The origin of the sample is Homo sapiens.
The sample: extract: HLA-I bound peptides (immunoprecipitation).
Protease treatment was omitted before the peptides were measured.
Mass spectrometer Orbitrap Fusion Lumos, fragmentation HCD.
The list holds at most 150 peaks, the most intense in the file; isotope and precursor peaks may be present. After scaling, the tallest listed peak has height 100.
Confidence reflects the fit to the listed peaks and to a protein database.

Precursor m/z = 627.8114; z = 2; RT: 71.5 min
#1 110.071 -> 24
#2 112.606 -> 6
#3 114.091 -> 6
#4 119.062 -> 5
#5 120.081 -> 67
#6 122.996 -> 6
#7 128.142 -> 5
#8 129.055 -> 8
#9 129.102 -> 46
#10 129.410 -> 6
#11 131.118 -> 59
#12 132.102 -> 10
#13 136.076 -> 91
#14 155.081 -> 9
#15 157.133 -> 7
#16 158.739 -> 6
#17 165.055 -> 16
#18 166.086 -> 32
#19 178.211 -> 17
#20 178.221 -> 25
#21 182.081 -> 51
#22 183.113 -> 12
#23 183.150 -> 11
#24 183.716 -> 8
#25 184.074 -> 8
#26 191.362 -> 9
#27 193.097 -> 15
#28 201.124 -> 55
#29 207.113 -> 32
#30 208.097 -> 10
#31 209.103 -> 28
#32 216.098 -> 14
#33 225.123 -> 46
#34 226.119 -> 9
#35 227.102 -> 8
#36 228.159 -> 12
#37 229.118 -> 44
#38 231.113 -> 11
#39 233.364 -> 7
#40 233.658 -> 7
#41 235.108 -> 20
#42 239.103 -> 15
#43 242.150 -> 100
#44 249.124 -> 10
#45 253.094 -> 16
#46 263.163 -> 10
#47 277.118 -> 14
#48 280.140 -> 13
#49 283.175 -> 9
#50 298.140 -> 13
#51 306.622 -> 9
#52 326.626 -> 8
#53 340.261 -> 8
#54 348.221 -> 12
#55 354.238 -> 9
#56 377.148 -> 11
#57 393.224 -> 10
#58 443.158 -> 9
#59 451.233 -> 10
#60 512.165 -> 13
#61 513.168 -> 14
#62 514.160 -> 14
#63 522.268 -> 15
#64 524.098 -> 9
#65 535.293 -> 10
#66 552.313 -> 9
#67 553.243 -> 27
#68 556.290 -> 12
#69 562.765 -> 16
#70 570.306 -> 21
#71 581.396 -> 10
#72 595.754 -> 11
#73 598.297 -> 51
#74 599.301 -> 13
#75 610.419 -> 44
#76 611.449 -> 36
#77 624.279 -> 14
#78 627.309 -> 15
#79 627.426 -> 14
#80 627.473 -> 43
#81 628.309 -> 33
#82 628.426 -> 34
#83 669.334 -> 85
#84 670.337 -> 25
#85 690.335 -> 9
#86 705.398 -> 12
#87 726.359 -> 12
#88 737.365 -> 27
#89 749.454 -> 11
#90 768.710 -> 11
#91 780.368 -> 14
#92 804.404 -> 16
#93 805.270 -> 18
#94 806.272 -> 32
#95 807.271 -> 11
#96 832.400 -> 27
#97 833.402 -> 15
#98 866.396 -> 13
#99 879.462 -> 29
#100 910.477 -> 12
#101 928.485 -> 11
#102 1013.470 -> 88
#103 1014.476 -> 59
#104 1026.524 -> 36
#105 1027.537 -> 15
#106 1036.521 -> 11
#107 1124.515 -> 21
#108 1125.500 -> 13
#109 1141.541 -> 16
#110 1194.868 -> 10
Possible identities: {"IQFEIAHAYY": 0.99}
Calculated mass: 1253.6081 Da | Mass error: +0.1 ppm | Bonds covered: 8 of 9 | Taxon: Homo sapiens | Measured neutral mass: 1253.608 Da | Residues whose order the peaks leave open: H7-A8
Annotated peaks: 110.071 (imm(H)) | 120.081 (imm(F)) | 136.076 (imm(Y)) | 182.081 (y1) | 225.123 (b2-NH3) | 242.150 (b2) | 280.140 (int(AHA)) | 393.224 (int(IAHA)) | 451.233 (int(EIAH)) | 553.243 (y4) | 562.765 (y9-NH3++) | 624.279 (y5) | 737.365 (y6) | 866.396 (y7) | 910.477 (b8) | 1013.470 (y8) | 1014.476 (y8 iso1) | 1124.515 (y9-NH3) | 1141.541 (y9)